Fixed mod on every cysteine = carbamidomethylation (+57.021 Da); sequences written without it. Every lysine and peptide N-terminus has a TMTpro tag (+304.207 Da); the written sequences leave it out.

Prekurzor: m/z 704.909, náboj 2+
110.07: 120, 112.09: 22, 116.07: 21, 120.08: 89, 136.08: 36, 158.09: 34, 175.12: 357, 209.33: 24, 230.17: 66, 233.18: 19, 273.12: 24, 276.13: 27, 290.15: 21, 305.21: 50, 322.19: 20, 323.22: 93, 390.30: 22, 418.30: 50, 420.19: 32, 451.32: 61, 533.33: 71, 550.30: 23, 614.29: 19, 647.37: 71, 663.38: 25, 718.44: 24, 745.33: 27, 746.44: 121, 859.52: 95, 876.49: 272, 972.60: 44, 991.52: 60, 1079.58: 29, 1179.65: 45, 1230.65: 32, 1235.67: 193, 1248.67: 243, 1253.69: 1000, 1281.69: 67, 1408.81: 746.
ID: LDNVLLFDR
Confidence in the match: confident, 99%
Modifications: only the fixed ones
Chemical formula: C58[13C]7H106N14[15N]2O18
Theoretical neutral mass: 1407.8047 Da
Explained intensity: 51%
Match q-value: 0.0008
Source protein: Uncharacterized serine/threonine-protein kinase SBK3-like (LOC103059228, A0A9F2WGW6)
Protein positions: 210-218
Protein's organism: Python bivittatus
Residues whose order the peaks leave open: none
Annotated peaks: parent 1408.81, y1 175.12, y7 876.49, b4 746.44, b5 859.52, imm. F 120.08, b2 533.33, b3 647.37, y8 991.52, intact tag 305.21, b1 418.30, b6 972.60, y1-NH3 158.09, y3-NH3 420.19, y5 663.38, y2-NH3 273.12, a4 718.44, y4 550.30, a1 390.30, imm. R-NH3 112.09, y2 290.15

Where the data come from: Species: Python bivittatus. Sample conditions: material: heart ventricle tissue; mixed: pooled feeding timepoints (TMT multiplex). Cleaved with trypsin. MS/MS acquired on Q Exactive HF-X. The software merged each recognised isotope cluster into one peak at charge 1.